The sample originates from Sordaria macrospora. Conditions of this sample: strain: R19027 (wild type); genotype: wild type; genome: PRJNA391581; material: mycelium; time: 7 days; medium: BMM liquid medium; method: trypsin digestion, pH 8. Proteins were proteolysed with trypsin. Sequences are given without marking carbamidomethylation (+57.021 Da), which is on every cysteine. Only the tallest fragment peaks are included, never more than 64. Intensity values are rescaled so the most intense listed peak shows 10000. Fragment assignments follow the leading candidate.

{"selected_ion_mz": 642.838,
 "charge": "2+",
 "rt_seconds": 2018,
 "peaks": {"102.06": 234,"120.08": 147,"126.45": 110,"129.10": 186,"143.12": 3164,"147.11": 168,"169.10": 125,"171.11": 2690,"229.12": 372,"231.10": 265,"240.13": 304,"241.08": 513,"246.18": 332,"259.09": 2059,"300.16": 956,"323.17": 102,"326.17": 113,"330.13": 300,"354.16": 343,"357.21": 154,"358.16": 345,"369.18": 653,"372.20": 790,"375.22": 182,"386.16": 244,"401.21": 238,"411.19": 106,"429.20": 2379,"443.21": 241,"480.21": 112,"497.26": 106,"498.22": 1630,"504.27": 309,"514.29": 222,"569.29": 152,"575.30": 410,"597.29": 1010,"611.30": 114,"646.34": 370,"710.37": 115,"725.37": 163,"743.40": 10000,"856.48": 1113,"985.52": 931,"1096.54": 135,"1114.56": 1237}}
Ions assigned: y1 at 147.11; y2 at 246.18; y3 at 375.22; y4 at 504.27; y5 at 575.30; y6 at 646.34; y7 at 743.40; y7++ at 372.20; y8 at 856.48; y9 at 985.52; y10 at 1114.56; b2 at 171.11; b3 at 300.16; b4 at 429.20; b7 at 710.37; y1-H2O at 129.10; y3-H2O at 357.21; y7-H2O at 725.37; y10-H2O at 1096.54; b4-H2O at 411.19; a2 at 143.12; a4 at 401.21; internal PA at 169.10; internal VE at 229.12; internal EE-CO at 231.10; internal PAA at 240.13; internal EE-H2O at 241.08; internal EE at 259.09; internal AEE at 330.13; internal VEE at 358.16; internal PAAE at 369.18; internal PAAEE at 498.22; internal PAAEEV at 597.29; imm E at 102.06
Leading candidate: AVEEIPAAEEVK, 99%
Chemical formula: C56H93N13O21
Explained intensity: 94%
Protein: Uncharacterized protein (SMACR_03978, A0A8S9A0S3)
Position in protein: 612-623
Taxon: Sordaria macrospora
Measured neutral mass: 1283.661 Da